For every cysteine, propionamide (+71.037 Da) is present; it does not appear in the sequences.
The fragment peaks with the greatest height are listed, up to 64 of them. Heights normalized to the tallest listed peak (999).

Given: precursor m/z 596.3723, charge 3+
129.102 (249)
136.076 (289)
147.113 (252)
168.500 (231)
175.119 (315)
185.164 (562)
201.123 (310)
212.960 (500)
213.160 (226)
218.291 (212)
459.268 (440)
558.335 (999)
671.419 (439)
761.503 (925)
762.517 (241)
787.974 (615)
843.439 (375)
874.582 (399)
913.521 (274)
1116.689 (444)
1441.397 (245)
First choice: LVVRPPVIGGQIVNLGR
Match probability: 90%
Chemical formula: C81H143N25O20; Monoisotopic mass: 1786.0941 Da; Intensity explained: 66%; Source protein: Dedicator of cytokinesis 6 (DOCK6, A0AAA9TL16); Residues: 786-802; Species: Bos taurus
Assignments: 175.119 y1; 185.164 a2; 213.160 b2; 459.268 y4; 558.335 y5; 671.419 y6; 761.503 b7; 787.974 y15²⁺; 874.582 b8; 913.521 y9; 1116.689 b11

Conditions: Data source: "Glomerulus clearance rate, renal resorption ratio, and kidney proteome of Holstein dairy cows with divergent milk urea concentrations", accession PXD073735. Sample species: Bos taurus. Sample details: strain: German Holstein; material: kidney cortex and medulla; medium: total mixed ration, 15% crude protein. Proteolysis: trypsin. Instrument of acquisition: Q Exactive HF.